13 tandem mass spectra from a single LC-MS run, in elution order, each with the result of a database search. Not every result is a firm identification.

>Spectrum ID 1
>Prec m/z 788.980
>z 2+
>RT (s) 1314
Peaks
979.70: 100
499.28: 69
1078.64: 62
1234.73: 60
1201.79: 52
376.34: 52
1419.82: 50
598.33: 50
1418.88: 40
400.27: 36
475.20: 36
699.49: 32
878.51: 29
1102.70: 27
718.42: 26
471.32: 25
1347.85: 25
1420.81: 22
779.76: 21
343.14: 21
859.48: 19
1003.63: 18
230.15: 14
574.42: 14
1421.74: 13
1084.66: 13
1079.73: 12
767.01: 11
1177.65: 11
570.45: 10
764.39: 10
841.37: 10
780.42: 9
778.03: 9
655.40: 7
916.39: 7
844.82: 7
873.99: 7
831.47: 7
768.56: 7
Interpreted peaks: y1 +K(tmt) (376.34), y2 +V (475.20), y3 +V (574.42), y5 +GS (718.42), y6 +C(cam) (878.51), y7 +T (979.70), y8 +V (1078.64), y9 +V (1177.65), y10 +G (1234.73), b1 +(tmt)-L (343.14), b2 +G (400.27), b3 +V (499.28), b4 +V (598.33), b5 +T (699.49), b6 +C(cam) (859.48), b7 +G (916.39), b8 +S (1003.63), b9 +V (1102.70), b10 +V (1201.79), b6-H2O (841.37), b9-H2O (1084.66), a3 (471.32), a4 (570.45), a6 (831.47), precursor-H2O++ (779.76), y8 isotope (1079.73)
Proposed sequence: (tmt)-LGVVTC(cam)GSVVK(tmt)
Confidence in the match: 99%
Other possibilities: none

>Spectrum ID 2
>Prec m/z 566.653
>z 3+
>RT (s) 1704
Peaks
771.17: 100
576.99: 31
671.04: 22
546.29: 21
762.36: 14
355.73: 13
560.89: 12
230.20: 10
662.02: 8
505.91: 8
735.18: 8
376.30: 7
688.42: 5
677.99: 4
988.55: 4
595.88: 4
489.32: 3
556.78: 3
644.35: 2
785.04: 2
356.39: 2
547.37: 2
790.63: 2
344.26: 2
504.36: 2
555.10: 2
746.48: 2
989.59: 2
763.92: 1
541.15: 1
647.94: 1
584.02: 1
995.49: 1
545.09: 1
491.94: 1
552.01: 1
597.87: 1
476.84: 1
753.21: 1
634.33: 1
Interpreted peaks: y1 +K(tmt) (376.30), y4 +AIQ (688.42), y8++ (576.99), y10++ +SD (677.99), b3 +(tmt)-NSD (546.29), b7++ (505.91), b10++ +AIQ (662.02), precursor-H2O+++ (560.89), b3 isotope (547.37)
Proposed sequence: (tmt)-NSDSILEAIQK(tmt), carrying a sodium ion in place of a proton (+21.982 Da) at an undetermined site
Confidence in the match: 90%
Other possibilities: none

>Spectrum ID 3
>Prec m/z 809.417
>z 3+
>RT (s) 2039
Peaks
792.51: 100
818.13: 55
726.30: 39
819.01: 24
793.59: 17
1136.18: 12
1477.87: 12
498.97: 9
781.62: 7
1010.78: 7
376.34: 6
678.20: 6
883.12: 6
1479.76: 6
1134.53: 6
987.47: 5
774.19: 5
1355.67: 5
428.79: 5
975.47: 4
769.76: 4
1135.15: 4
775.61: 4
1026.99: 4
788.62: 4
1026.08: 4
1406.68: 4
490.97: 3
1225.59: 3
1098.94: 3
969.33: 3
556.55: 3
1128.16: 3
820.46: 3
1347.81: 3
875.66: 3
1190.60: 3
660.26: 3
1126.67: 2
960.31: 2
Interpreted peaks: y1 +K(tmt) (376.34), y8 (1225.59), y10++ +PQ (726.30), y12++ +PS (818.13), y13++ +D (875.66), b4 (792.51), b15++ (1026.08), b3-NH3 (660.26), b4 isotope (793.59)
Proposed sequence: (tmt)-NFWDPSPQLDTQQEIK(tmt) + a sodium ion in place of a proton (+21.982 Da) (site open)
Confidence in the match: 90%
Other possibilities: none

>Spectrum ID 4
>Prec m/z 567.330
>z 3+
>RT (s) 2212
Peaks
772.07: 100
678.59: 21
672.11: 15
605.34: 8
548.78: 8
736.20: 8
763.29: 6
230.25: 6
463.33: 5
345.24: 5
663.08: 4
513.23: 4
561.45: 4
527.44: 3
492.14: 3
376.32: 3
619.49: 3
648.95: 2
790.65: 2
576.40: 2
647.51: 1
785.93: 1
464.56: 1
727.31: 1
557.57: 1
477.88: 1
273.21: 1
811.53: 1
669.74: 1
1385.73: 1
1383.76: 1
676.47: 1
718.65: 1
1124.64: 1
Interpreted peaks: no assignments
Proposed sequence: no confident match

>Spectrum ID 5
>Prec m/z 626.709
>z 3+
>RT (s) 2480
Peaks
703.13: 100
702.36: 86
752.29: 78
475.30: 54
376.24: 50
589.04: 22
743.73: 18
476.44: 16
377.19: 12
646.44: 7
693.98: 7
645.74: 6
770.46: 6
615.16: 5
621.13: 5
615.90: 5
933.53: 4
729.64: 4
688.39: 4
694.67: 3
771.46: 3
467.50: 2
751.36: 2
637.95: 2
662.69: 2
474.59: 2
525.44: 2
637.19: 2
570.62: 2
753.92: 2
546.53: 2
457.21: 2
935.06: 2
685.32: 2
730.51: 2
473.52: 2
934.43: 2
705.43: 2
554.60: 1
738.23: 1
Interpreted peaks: y1 +K(tmt) (376.24), y2 +V (475.30), b5 (770.46), b6 +Y (933.53), b6++ (467.50), b8++ +NE (589.04), b11++ +NLV (752.29), y4 or b10++ (702.36), y1 isotope (377.19), y2 isotope (476.44), b5 isotope (771.46), b6 isotope (934.43)
Proposed sequence: (tmt)-ILNSLYNENLVK(tmt)
Confidence in the match: 99%
Other possibilities: none

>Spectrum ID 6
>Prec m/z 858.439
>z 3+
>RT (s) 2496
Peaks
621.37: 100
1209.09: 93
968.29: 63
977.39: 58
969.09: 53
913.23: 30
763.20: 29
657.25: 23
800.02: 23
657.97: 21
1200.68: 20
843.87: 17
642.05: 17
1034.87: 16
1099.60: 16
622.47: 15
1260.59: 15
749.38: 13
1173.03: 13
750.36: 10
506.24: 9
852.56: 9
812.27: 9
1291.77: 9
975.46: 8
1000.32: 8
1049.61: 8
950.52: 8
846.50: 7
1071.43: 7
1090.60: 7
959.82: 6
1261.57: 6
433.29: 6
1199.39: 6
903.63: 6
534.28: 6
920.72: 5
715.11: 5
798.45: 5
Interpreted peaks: y2 +GK(tmt) (433.29), y3 +T (534.28), y4 +S (621.37), y7 +VTE (950.52), y8 +V (1049.61), y9 +E(na) (1200.68), y10++ +L (657.25), y11++ +D (715.11), y13++ +GI (800.02), y15++ +PE (913.23), y17++ +DQ (1034.87), b2 +(tmt)-FE (506.24), b4 +DQ (749.38), b5 +P (846.50), b6 +E (975.46), b9 +GID (1260.59), b12++ +LE(na)V (812.27), b14-H2O++ (903.63), b15-H2O++ or y16-H2O++ (968.29), y16++ or b15++ (977.39), precursor-H2O+++ (852.56), y4 isotope (622.47), b9 isotope (1261.57)
Proposed sequence: (tmt)-FEDQPEGIDLEVVTESTGK(tmt), carrying a sodium ion in place of a proton (+21.982 Da) at an undetermined site
Confidence in the match: 90%
Other possibilities: none

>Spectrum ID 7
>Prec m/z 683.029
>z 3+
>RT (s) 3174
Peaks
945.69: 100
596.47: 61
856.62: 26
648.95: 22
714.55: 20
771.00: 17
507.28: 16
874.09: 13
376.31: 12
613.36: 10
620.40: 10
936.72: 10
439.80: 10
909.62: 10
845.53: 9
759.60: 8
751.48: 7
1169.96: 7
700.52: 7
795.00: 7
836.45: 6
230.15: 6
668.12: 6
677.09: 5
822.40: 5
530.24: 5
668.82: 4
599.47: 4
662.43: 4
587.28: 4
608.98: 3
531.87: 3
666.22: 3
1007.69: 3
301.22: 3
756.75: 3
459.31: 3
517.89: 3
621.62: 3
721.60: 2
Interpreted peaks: no assignments
Proposed sequence: no peptide assigned

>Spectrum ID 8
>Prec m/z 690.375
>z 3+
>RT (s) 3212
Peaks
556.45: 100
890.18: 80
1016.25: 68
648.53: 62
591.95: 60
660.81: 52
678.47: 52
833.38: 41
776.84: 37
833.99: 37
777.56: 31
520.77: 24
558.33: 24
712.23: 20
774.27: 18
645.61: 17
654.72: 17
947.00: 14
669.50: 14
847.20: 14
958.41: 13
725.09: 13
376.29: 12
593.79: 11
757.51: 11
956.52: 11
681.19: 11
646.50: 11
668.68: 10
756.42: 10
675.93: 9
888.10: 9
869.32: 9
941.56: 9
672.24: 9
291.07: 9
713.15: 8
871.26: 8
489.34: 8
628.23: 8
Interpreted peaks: y3 +NSA (291.07), y7 (774.27), y9 +AI (958.41), b3 +(tmt)-QLS (558.33), b8++ (556.45), b9++ +A (591.95), b10++ +I (648.53), b11++ +Q (712.23), b12++ +E (776.84), b13++ +L (833.38), b14++ +L (890.18), b15++ +N (947.00), y6-H2O (628.23)
Proposed sequence: (tmt)-QLSPEQQAAIQELLNSA
Confidence in the match: 90%
Other possibilities: none

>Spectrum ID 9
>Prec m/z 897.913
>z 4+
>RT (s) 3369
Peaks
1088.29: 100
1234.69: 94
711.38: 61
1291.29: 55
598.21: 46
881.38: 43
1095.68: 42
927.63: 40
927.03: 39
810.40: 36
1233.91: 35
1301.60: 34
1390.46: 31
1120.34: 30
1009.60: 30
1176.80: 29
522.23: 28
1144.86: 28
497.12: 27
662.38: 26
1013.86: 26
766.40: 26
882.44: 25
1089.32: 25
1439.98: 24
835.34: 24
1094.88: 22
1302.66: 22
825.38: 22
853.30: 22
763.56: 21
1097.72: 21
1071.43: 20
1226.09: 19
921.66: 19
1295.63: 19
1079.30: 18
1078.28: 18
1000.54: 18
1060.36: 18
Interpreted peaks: y4 (497.12), y5 +T (598.21), y6 +L (711.38), y7 +V (810.40), y8 +A (881.38), y9 +Q (1009.60), y19++ (1088.29), y20++ +I (1144.86), y20+++ (763.56), b2 +(tmt)-YE (522.23), b4 +PF (766.40), b5 +S (853.30), b6 +F (1000.54), b7 +A (1071.43), b9 +DD (1301.60), b19++ (1233.91), b22++ +LQA (1390.46), b23++ +V (1439.98), b5-H2O (835.34), a5 (825.38), y8 isotope (882.44), b9 isotope (1302.66)
Proposed sequence: (tmt)-YEPFSFADDIGSNNC(cam)GYYDLQAVLTHQGR and a sodium ion in place of a proton (+21.982 Da), position not fixed by the fragments
Confidence in the match: 40%
Other possibilities: none

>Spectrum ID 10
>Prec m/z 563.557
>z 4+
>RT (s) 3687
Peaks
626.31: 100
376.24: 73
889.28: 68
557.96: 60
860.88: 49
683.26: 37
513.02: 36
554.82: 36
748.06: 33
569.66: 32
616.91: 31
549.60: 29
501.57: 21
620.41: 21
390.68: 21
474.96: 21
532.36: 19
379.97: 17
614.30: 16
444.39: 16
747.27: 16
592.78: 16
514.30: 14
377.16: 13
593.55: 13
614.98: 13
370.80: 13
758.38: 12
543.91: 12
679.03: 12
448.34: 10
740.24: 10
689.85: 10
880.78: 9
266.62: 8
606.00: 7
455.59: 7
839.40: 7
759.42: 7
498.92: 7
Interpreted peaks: y1 +K(tmt) (376.24), y2 +V (474.96), y3 +G (532.36), y3++ (266.62), y6++ +D(na)PE (448.34), y8++ +LE (569.66), y9++ +L (626.31), y10++ +N (683.26), b8++ (557.96), b9++ +L (614.30), b10++ +E (679.03), b13++ +D(na)PE (860.88), b14++ +G (889.28), b5-H2O or y5-H2O (740.24), y11++ or b11++ (747.27), y5 or b5 (758.38), y1 isotope (377.16)
Proposed sequence: (tmt)-WAASLENLLEDPEGVK(tmt) plus a sodium ion in place of a proton (+21.982 Da), site not determined
Confidence in the match: 90%
Other possibilities: none

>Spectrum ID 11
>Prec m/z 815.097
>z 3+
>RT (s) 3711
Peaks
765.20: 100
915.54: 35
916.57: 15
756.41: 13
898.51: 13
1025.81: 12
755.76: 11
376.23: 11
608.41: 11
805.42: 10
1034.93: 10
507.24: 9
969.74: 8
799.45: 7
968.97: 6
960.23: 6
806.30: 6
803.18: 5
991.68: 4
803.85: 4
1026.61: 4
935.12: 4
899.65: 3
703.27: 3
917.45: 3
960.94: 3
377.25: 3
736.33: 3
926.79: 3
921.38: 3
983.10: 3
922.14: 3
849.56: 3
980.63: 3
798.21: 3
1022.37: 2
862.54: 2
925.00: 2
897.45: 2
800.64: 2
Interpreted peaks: y1 +K(tmt) (376.23), y2 +M (507.24), y3 +T (608.41), y4 +Q (736.33), y5 +L (849.56), y6 +M (980.63), y10++ (765.20), y13++ +QIV (935.12), y14++ +L (991.68), b6 (703.27), b8 +IV (915.54), b16++ (968.97), b17++ +M (1034.93), y10-H2O++ (755.76), y11-H2O++ (805.42), b7-NH3 (799.45), b8-H2O (897.45), b8-NH3 (898.51), y1 isotope (377.25), b7-NH3 isotope (800.64), b8-NH3 isotope (899.65), b8 isotope (916.57)
Proposed sequence: NSFILQIVPC(cam)QYMLQTMK(tmt)
Confidence in the match: 99%
Other possibilities: none

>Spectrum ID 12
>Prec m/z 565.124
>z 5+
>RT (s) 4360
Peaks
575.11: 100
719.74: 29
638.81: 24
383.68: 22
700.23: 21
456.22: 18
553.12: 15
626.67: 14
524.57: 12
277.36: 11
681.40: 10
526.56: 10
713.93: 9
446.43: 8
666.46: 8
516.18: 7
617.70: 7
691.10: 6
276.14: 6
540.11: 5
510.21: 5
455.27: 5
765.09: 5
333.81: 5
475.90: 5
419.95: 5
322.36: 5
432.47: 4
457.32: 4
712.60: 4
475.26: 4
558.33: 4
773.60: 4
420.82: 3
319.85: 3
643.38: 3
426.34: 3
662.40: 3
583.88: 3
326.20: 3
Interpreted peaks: y4 (643.38), y8++ (526.56), y9++ +P (575.11), y10++ +Q (638.81), b2 +(tmt)-LL (456.22), b3 +P (553.12), b3++ (277.36), b4 +I (666.46), b11++ (700.23), b2 isotope (457.32)
Proposed sequence: (tmt)-LLPIDGANDLFFQPPPLTPT(-h2o)SK(tmt)
Confidence in the match: 20%
Other possibilities: (tmt)-LLPIDGANDLFFQPPPLTPTS(-h2o)K(tmt) [15%]
These differ only in where the modification sits.

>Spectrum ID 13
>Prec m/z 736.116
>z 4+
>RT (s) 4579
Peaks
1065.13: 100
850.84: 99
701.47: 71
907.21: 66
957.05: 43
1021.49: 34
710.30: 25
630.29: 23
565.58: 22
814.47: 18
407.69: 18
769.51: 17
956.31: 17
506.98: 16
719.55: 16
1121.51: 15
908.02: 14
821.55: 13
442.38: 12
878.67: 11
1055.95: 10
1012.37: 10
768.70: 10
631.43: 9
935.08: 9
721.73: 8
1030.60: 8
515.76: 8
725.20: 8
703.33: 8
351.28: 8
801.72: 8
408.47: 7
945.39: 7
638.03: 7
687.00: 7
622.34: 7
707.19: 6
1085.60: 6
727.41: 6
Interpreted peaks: y8 (945.39), y12++ (719.55), y13++ +V (768.70), y14++ +Y (850.84), y15++ +L (907.21), y16++ +V (956.31), y16+++ (638.03), y19++ +ISE (1121.51), b4 (630.29), b5 +A (701.47), b5++ (351.28), b6 +I (814.47), b6++ (407.69), b8 +SE (1030.60), b9++ +V (565.58), b13++ (821.55), y18+++ or y12-H2O++ (710.30), b4 isotope (631.43)
Proposed sequence: (tmt)-DTLAAISEVLYVDLLEGDTEC(cam)HAR with a sodium ion in place of a proton (+21.982 Da) (unlocalised)
Confidence in the match: 40%
Other possibilities: none

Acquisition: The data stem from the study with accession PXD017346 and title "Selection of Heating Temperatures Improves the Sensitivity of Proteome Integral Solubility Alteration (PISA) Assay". Sample origin: Homo sapiens. The study evaluates how the choice of heating temperatures affects the sensitivity of the proteome integral solubility alteration (PISA) thermal shift assay. Human cell line lysate was treated with a ligand (here 10 mM NAD) or control, heated at selected temperatures (52 and 54 °C), and the soluble fractions were compared by TMT-based quantitative proteomics. The peptides come from proteins digested with trypsin. The spectra come from Orbitrap Fusion, and fragmentation was by CID. Fragment masses are of low resolution, good to about 0.5 m/z.